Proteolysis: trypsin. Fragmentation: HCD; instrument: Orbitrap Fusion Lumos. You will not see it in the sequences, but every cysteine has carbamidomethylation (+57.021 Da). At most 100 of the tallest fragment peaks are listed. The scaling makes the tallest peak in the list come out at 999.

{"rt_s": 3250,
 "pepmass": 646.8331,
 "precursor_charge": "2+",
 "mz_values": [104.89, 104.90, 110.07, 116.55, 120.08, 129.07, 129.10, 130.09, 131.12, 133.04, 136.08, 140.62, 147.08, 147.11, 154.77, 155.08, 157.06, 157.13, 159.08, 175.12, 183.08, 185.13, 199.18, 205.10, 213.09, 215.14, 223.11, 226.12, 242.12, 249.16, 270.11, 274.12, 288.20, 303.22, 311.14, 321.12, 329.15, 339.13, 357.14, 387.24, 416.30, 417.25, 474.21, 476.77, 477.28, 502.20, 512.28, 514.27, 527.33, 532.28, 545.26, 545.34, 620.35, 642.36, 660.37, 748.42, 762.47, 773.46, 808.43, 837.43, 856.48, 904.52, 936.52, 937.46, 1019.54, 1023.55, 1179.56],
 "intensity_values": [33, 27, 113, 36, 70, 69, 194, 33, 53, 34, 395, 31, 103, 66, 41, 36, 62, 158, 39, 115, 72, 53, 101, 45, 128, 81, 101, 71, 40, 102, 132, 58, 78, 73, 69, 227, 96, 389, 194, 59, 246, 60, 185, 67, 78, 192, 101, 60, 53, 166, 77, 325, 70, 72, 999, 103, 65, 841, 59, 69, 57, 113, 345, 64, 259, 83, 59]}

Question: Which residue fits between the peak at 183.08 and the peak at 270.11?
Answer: The step is 87.03; serine (S) has residue mass 87.03 and matches it.

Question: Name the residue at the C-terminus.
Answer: That is lysine (K).

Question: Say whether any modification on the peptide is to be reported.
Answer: Yes. On the peptide: cyclisation to pyroglutamate on the N-terminus.

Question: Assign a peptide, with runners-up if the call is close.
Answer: [Gln->pyro-Glu]-QASSYIDEIRK
Conf.: 0.99

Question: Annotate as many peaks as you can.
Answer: 147.11 y1+ | 303.22 y2+ | 416.30 y3+ | 545.34 y4+ | 660.37 y5+ | 773.46 y6+ | 387.24 y6++ | 936.52 y7+ | 1023.55 y8+ | 512.28 y8++ | 183.08 b2+ | 270.11 b3+ | 357.14 b4+ | 129.10 y1-H2O+ | 130.09 y1-NH3+ | 527.33 y4-H2O+ | 642.36 y5-H2O+ | 339.13 b4-H2O+ | 502.20 b5-H2O+ | 155.08 a2+ | 242.12 a3+ | 329.15 a4+ | 159.08 int AS | 514.27 int DEIR | 136.08 immonium Y

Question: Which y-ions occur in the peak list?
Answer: y1, y2, y3, y4, y5, y6, y7 and y8.

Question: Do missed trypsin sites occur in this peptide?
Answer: The chain stayed uncut after R10, which makes 1.

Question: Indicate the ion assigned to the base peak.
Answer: m/z: 660.37 | Ion: y5+ | Description: the last 5 residues (DEIRK), charge 1+

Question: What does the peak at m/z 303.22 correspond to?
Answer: m/z 303.22 is identified as y2+, representing the last 2 residues (RK), charge 1+.